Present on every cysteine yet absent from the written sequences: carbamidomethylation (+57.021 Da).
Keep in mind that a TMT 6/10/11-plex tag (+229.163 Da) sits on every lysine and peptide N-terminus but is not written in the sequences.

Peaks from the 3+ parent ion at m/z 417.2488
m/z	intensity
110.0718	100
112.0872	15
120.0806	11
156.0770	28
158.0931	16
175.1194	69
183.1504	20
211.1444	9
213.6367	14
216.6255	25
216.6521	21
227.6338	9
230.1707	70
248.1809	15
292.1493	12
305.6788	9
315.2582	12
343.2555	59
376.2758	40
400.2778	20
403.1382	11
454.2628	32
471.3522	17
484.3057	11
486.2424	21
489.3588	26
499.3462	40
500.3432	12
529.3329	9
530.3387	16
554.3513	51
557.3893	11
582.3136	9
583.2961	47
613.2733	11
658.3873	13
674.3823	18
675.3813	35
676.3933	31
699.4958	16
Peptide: LPNLPSHSR
Conf.: fairly high, 90%
Chemical formula: C52[13C]4H93N16[15N]O15
Calculated monoisotopic mass: 1248.7142 Da
Error: +8.3 ppm
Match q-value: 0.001
Observed mass: 1248.725 Da
Residues whose order the peaks leave open: P2-N3, S6-S8
Peak labels:
110.0718	100	H immonium
112.0872	15	R-NH3 immonium
120.0806	11	unknown
156.0770	28	unknown
158.0931	16	y1-NH3
175.1194	69	y1
183.1504	20	unknown
211.1444	9	unknown
213.6367	14	unknown
216.6255	25	unknown
216.6521	21	unknown
227.6338	9	unknown
230.1707	70	intact tag
248.1809	15	unknown
292.1493	12	y5 2+
305.6788	9	unknown
315.2582	12	a1
343.2555	59	b1
376.2758	40	unknown
400.2778	20	unknown
403.1382	11	unknown
454.2628	32	unknown
471.3522	17	unknown
484.3057	11	unknown
486.2424	21	y4
489.3588	26	unknown
499.3462	40	unknown
500.3432	12	unknown
529.3329	9	unknown
530.3387	16	unknown
554.3513	51	b3
557.3893	11	unknown
582.3136	9	unknown
583.2961	47	y5
613.2733	11	unknown
658.3873	13	unknown
674.3823	18	unknown
675.3813	35	unknown
676.3933	31	unknown
699.4958	16	unknown

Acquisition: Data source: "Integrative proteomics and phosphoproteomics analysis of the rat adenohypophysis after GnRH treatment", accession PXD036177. The sample originates from Rattus norvegicus. Experimental condition: material: adenohypophysis; multiplexed conditions: negative control and GnRH (gonadorelin) treated. The proteins had been digested by trypsin. Instrument: Q Exactive HF, HCD.